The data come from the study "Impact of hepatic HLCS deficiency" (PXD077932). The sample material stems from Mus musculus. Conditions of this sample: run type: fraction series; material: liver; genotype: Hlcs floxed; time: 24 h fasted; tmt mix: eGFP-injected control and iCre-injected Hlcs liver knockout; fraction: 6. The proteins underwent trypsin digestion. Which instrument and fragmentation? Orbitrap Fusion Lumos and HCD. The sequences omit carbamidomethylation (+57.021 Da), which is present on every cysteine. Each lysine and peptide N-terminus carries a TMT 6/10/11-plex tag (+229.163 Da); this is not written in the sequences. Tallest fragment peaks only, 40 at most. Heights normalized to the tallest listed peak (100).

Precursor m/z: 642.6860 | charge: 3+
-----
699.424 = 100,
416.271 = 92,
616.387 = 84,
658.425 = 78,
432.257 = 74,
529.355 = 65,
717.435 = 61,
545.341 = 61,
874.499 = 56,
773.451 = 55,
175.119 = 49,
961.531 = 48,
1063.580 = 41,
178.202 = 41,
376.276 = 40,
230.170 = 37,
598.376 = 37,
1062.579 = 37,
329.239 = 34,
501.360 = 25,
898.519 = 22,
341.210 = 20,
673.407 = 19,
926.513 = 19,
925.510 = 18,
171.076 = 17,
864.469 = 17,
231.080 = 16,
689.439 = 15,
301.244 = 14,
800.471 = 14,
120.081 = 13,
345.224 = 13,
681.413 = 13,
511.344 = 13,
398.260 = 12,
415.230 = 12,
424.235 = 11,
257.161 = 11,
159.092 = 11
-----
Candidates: {"VSISTM(ox)TSTDLLSAVR": "99%"}
Modifications: oxidation on M6
Elemental formula: C78[13C]4H145N20[15N]O29S
Monoisotopic mass: 1925.0342 Da
Precursor error: +1.0 ppm
Intensity explained: 82%
Cleavages seen: 14 of 15
From protein: UDP-glucuronosyltransferase 2A3 (Ugt2a3, Q8BWQ1)
Location: 415-430
Taxon: Mus musculus
Observed mass: 1925.036 Da
Order taken from the database: A14-V15
Labelled peaks:
mz,ion
175.119,y1
345.224,y3
432.257,y4
545.341,y5
658.425,y6
773.451,y7
874.499,y8
961.531,y9
1062.579,y10
329.239,b1
416.271,b2
529.355,b3
616.387,b4
717.435,b5
864.469,b6
257.161,y2-NH3
415.230,y4-NH3
398.260,b2-H2O
511.344,b3-H2O
598.376,b4-H2O
699.424,b5-H2O
800.471,b6-CH4SO
301.244,a1
501.360,a3
689.439,a5
230.170,tag ion
1063.580,y10 iso1